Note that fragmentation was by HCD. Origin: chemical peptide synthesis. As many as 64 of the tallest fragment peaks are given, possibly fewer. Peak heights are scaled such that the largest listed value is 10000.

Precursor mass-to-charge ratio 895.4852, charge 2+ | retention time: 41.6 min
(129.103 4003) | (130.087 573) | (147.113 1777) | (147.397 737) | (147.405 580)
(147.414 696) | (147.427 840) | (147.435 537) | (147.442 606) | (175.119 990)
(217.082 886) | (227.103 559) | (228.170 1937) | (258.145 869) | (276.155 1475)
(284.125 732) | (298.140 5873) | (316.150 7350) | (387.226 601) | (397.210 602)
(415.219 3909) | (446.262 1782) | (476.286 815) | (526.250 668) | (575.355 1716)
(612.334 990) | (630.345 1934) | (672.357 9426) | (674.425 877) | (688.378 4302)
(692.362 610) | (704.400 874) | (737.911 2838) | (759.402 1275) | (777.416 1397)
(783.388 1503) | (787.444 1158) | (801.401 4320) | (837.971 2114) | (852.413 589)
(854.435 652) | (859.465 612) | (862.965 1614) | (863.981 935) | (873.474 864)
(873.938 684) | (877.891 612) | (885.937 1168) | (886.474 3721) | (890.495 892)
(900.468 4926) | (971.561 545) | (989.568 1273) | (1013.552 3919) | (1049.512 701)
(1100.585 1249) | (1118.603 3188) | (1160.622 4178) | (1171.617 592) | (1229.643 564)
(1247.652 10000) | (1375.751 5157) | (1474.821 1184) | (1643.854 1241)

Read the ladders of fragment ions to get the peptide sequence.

The precursor ion at m/z 895.4852 carries charge 2+, so its neutral mass is 1788.956 Da.

y ladder, read from the C-terminal end, beginning with water plus a proton (19.018):
y1 147.113: +128.095 = K
y2 276.155: +129.042 = E
y4 446.262: +170.107 = maybe A + V, or G + L/I; order not shown
y6 672.357: +226.095 = maybe E + P; order not shown
y7 801.401: +129.044 = E
y8 900.468: +99.067 = V
y9 1013.552: +113.084 = L/I
y10 1160.622: +147.070 = F
y11 1247.652: +87.030 = S
y12 1375.751: +128.099 = K
y13 1474.821: +99.070 = V
Between the last y ion and the whole peptide (MH+): 315.14 = unidentified residues

Reading from the N-terminal end, the b series starts at a proton (1.007):
b2 217.082: +216.075 = maybe D + T, or E + S; order not shown
b3 316.150: +99.068 = V
b4 415.219: +99.069 = V
b6 630.345: +215.126 = maybe K + S; order not shown
b7 777.416: +147.071 = F
b8 890.495: +113.079 = L/I
b9 989.568: +99.073 = V
b10 1118.603: +129.035 = E
b ion 1643.854: +525.251 = unidentified residues
How far from the last b ion to MH+ minus water? 128.10 = K

From these steps alone: {216.075}VVKSFLVE{226.095}{170.107}EK. Leu and Ile weigh the same, so both are written L.

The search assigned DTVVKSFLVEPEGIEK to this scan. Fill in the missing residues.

DT accounts for the 216.075 gap (calc. 216.075).
PE accounts for the 226.095 gap (calc. 226.095).
GI accounts for the 170.107 gap (calc. 170.106).
The peptide's calculated mass is 1788.951 Da.

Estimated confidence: near certain
Peak annotations: 1247.652 is y11, 672.357 is y6, 316.150 is b3, 298.140 is b3-18, 1375.751 is y12, 900.468 is y8, 801.401 is y7, 688.378 is y12^2, 1160.622 is y10, 129.103 is y1-18, 1013.552 is y9, 415.219 is b4, 886.474 is precursor-18^2, 1118.603 is b10, 737.911 is y13^2, 837.971 is y15^2, 228.170 is VK internal, 630.345 is b6, 446.262 is y4, 147.113 is y1, 783.388 is y7-18, 276.155 is y2, 777.416 is b7, 759.402 is b7-18, 989.568 is b9, 1643.854 is b15, 1474.821 is y13, 787.444 is y14^2, 612.334 is b6-18, 890.495 is b8, 217.082 is b2, 258.145 is y2-18, 873.474 is b8-17, 476.286 is KSFL internal, 284.125 is PEG internal, 526.250 is PEGIE internal, 692.362 is b13-18^2, 397.210 is b4-18, 387.226 is a4, 130.087 is y1-17, 1229.643 is y11-18, 227.103 is EP internal, 971.561 is b9-18